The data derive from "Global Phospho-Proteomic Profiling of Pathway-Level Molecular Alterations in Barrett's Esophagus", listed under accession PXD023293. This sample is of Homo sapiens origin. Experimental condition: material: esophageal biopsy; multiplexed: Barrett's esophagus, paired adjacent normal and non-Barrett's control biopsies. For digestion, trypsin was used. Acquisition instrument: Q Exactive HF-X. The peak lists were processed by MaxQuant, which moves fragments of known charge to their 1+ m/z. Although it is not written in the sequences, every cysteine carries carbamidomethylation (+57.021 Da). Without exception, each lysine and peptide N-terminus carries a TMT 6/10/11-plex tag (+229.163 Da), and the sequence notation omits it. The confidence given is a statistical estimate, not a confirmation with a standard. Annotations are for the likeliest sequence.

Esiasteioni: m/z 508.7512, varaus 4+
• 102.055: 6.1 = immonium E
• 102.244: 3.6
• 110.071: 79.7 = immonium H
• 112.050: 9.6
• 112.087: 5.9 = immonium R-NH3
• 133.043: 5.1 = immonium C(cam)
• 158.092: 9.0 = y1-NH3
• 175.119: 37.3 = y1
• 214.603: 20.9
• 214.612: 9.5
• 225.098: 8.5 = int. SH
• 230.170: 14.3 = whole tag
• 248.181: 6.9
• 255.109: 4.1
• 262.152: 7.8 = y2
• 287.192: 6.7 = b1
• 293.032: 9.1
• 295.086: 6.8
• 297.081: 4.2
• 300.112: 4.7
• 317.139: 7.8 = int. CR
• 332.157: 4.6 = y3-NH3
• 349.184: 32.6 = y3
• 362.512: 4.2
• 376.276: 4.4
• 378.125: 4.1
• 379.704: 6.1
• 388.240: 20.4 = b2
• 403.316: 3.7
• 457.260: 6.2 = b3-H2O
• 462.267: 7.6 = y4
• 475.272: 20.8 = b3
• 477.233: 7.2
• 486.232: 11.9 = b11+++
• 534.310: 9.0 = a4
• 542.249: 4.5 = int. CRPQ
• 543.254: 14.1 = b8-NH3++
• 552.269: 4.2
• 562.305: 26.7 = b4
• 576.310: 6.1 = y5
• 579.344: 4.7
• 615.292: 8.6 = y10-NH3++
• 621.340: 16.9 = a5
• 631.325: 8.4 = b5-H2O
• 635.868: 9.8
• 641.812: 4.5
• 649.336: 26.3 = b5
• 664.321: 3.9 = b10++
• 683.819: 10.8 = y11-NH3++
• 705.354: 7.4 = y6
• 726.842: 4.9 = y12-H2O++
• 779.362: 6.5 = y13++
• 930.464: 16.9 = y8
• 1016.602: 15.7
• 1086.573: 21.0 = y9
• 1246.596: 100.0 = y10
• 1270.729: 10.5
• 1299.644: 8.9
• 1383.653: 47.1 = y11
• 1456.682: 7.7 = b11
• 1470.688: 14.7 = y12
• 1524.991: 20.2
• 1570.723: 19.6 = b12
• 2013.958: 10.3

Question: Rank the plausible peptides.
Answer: GTSSSHCRPQENISSR - confident

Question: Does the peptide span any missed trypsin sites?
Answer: There are none.

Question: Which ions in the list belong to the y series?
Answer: y1, y2, y3, y4, y5, y6, y8, y9, y10, y11, y12 and y13.